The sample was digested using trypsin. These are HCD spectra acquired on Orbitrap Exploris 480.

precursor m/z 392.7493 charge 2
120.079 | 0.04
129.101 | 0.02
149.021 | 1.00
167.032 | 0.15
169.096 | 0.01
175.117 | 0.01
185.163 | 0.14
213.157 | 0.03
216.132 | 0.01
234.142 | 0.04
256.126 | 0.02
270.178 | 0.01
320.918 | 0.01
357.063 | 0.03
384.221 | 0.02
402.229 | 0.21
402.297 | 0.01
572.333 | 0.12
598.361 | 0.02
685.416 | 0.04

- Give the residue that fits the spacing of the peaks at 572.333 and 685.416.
  The gap amounts to 113.083; the matching residue is leucine or isoleucine (L/I) at residue mass 113.084.

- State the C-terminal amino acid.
  Lysine, symbol K.

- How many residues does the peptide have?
  8 amino acid residues.

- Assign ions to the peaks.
  234.142,y2 +SK
402.229,y4 +PA
572.333,y6 +GL
685.416,y7 +L
213.157,b2 +VL
270.178,b3 +G
129.101,y1-H2O
216.132,y2-H2O
384.221,y4-H2O
185.163,a2
256.126,internal PAS

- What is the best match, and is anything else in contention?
  VLGLPASK - 99%

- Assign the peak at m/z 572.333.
  m/z 572.333: y6, the last 6 residues (GLPASK), charge 1+.

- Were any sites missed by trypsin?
  Missed sites: 0.

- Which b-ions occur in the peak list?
  b2 and b3.

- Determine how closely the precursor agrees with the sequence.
  Computed m/z 392.7500, giving -1.8 ppm error.